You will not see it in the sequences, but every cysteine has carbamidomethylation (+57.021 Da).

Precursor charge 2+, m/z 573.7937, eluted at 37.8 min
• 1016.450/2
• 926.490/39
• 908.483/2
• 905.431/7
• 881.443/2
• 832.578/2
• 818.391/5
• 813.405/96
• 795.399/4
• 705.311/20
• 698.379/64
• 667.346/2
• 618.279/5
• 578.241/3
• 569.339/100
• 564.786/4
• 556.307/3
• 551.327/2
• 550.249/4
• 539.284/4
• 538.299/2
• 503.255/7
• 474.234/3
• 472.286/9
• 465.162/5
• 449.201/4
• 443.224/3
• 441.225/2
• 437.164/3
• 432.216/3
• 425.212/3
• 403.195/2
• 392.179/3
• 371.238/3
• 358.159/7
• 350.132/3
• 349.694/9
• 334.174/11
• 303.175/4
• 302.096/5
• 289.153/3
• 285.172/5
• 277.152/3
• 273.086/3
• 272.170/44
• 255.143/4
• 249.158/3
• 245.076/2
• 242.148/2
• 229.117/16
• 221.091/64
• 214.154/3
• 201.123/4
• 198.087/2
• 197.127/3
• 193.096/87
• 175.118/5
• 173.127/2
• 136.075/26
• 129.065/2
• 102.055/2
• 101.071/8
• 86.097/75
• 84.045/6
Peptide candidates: not identified
Precursor neutral mass: 1145.573 Da

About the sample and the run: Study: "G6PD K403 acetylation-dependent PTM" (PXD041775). Species: Homo sapiens. Digest: trypsin. Instrument used: Q Exactive. Fragmentation used: HCD.